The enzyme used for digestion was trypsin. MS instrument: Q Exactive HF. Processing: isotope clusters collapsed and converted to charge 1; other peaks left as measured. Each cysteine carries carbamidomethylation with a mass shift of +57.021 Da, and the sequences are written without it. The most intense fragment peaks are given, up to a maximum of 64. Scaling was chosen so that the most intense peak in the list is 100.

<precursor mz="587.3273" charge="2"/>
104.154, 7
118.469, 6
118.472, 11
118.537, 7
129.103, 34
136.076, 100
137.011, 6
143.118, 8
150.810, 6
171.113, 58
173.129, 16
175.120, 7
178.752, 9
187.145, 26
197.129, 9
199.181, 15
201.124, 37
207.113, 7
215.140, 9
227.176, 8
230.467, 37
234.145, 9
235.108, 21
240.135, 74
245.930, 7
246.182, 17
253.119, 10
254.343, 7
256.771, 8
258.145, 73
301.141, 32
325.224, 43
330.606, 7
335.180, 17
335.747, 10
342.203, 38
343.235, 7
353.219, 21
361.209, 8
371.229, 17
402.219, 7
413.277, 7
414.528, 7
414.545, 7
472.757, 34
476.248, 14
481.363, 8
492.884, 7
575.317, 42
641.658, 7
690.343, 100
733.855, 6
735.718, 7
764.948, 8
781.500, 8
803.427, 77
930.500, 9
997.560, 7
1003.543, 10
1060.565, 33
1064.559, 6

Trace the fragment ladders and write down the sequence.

Given a precursor m/z of 587.3273 and a charge of 2+, the neutral mass equals 1172.640 Da.

Take water plus a proton (19.018) as the start and read the y series from the C-terminus:
y2 234.145: +215.127 = possibly K + S
y4 476.248: +242.103 = possibly N + Q
y5 575.317: +99.069 = V
y6 690.343: +115.026 = D
y7 803.427: +113.084 = L/I
y9 1003.543: +200.116 = possibly L/I + S, or T + V
y10 1060.565: +57.022 = G
How far from the last y ion to MH+? 113.08 = L/I

b series, N-terminal residue first, counted from a proton (1.007):
b2 171.113: +170.106 = possibly A + V, or G + L/I
b3 258.145: +87.032 = S
b4 371.229: +113.084 = L/I

That gives LGSLLDV{242.103}{215.127}; these steps do not settle the rest. L is written for L/I.

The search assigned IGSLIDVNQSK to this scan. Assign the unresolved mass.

242.103 Da is NQ, whose residues add up to 242.102.
215.127 Da is SK, whose residues add up to 215.127.
Calculated mass 1172.640 Da; observed 1172.640 Da.

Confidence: very strong
Peaks accounted for: y2 234.145, y4 476.248, y5 575.317, y6 690.343, y7 803.427, y7²⁺ 402.219, y9 1003.543, y10 1060.565, b2 171.113, b3 258.145, b4 371.229, y1-H2O 129.103, b3-H2O 240.135, b4-H2O 353.219, a2 143.118, a4 343.235, internal SL-CO 173.129, internal LI-CO 199.181, internal SL 201.124, internal LI 227.176, internal LID 342.203